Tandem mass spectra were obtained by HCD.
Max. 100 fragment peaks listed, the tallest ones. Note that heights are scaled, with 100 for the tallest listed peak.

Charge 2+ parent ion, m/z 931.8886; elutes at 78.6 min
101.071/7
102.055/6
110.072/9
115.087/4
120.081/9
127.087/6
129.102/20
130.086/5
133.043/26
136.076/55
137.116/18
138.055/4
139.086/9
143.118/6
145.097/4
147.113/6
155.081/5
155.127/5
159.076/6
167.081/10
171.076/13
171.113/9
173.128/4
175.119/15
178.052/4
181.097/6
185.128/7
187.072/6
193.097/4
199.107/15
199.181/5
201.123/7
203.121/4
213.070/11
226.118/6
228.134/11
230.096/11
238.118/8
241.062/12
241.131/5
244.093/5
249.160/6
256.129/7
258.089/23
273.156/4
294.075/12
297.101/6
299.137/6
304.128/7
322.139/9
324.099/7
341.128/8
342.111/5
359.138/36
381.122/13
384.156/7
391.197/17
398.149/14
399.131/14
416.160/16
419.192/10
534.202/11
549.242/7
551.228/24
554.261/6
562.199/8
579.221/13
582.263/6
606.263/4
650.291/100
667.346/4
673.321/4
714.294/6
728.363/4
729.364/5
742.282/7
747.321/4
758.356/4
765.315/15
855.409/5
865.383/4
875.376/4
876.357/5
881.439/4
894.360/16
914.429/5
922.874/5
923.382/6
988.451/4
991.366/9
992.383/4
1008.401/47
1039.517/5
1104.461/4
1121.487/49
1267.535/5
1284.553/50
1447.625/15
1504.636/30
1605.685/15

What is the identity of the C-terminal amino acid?
Residue: aspartate (D).

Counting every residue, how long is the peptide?
It has 15 residues.

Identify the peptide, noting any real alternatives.
1. C[+57.0215]PTGYYLNEDTRVC[+57.0215]D (almost certain)

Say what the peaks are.
immonium E 102.055, a1 133.043, immonium Y 136.076, int. TG 159.076, int. PT-CO 171.113, int. PT-H2O 181.097, int. PT 199.107, int. LN 228.134, a2 230.096, int. PTG-H2O 238.118, int. NE 244.093, int. PTG 256.129, b2 258.089, y2 294.075, int. TGY-H2O 304.128, int. TGY 322.139, b3-H2O 341.128, b3 359.138, int. GYY 384.156, int. YLN 391.197, b4-H2O 398.149, b4 416.160, int. PTGY 419.192, y4 549.242, a5 551.228, int. YYLN 554.261, b5 579.221, y5 650.291, a6 714.294, b6 742.282, y6 765.315, y7-H2O 876.357, y7 894.360, p-H2O^2 922.874, p-NH3^2 923.382, y8-NH3 991.366, y8 1008.401, y9-NH3 1104.461, y9 1121.487, y10-NH3 1267.535, y10 1284.553, y11 1447.625, y12 1504.636, y13 1605.685

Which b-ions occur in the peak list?
b2, b3, b4, b5 and b6.

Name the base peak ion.
The peak at m/z 650.291 comes from y5, that is, the last 5 residues (TRVCD), charge 1+.

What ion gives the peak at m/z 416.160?
m/z 416.160 is assigned as b4, that is, the first 4 residues (CPTG), charge 1+.

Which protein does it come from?
Fibrillin-1 (FBN1, P35555), residues 1633 to 1647.